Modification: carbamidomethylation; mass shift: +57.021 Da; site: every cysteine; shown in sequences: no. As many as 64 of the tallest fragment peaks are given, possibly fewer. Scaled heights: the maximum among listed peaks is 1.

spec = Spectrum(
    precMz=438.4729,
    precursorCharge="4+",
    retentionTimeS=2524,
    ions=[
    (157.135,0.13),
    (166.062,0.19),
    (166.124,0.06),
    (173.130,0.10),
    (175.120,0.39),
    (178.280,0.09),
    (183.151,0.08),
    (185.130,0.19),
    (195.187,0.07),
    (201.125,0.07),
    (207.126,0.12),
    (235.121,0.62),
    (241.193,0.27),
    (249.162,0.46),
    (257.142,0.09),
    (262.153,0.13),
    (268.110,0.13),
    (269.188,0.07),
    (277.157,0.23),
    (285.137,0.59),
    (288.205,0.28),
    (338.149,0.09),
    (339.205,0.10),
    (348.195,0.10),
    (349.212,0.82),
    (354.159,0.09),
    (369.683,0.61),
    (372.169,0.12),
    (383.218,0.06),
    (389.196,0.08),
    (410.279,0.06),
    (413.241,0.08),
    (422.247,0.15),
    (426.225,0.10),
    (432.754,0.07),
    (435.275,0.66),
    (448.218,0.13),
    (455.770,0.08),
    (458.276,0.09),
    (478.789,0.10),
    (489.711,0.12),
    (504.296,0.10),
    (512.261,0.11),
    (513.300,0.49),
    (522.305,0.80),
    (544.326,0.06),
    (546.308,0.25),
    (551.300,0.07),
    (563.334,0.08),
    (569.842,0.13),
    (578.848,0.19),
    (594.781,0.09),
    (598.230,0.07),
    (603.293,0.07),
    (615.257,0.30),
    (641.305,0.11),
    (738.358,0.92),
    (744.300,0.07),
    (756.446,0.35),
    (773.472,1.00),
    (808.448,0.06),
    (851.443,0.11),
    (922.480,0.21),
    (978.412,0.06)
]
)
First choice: FHSQDEPHPLQFLR
Probability: 99%
Modifications: none
Elemental formula: C80H115N23O22
Species: Mus musculus
Measured neutral mass: 1749.862 Da
Peptide ends: one end was not made by the enzyme
Residues whose order the peaks leave open: F1-H2, Q4-D5, P9-L10
Ion assignments: y_1 (175.120) | a_2 (257.142) | b_2 (285.137) | y_2 (288.205) | internal-PLQ (339.205) | b_3-18 (354.159) | b_3 (372.169) | y_3 (435.275) | y_7^2+ (455.770) | b_8^2+ (489.711) | y_8^2+ (504.296) | y_4-17 (546.308) | y_4 (563.334) | b_10^2+ (594.781) | b_5-17 (598.230) | b_5 (615.257) | b_6 (744.300) | y_6-17 (756.446) | y_6 (773.472) | b_8 (978.412)

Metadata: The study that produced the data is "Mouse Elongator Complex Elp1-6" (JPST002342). The sample was obtained from Mus musculus. Purified complex crosslinked with sulfo-SDA and UV at 365 nm, gel band excised, reduced, alkylated, trypsin digested, StageTip desalted, SEC fractionated; 50 cm EASY-Spray C18 nanoLC, Orbitrap Fusion Lumos DDA, stepped HCD, charge 3+ to 7+. Protein digestion was performed with trypsin. Spectra from Orbitrap Fusion Lumos.